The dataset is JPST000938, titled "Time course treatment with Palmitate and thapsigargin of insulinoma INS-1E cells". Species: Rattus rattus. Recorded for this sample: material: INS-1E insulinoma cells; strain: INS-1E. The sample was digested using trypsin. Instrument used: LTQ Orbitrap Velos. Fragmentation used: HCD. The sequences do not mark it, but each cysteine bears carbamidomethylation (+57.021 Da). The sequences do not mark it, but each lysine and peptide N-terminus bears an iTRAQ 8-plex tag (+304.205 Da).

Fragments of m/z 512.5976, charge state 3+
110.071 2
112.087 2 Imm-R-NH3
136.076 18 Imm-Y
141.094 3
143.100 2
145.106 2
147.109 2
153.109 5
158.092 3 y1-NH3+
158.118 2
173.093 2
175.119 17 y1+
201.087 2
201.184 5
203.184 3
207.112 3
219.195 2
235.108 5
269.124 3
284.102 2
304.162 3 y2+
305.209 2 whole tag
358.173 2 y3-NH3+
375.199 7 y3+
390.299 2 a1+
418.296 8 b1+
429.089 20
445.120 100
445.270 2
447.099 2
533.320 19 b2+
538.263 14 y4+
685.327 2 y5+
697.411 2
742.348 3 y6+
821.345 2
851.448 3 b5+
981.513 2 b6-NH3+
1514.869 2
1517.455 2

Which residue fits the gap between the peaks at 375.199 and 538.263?
Difference 163.064, in line with tyrosine (Y) (residue mass 163.063).

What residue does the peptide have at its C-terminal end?
The residue is arginine (R).

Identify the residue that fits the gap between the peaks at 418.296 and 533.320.
The gap equals 115.024 and corresponds to aspartate (D), which has a residue mass of 115.027.

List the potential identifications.
LDFNGFYAER (prob. 99%)

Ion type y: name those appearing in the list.
y1, y2, y3, y4, y5 and y6.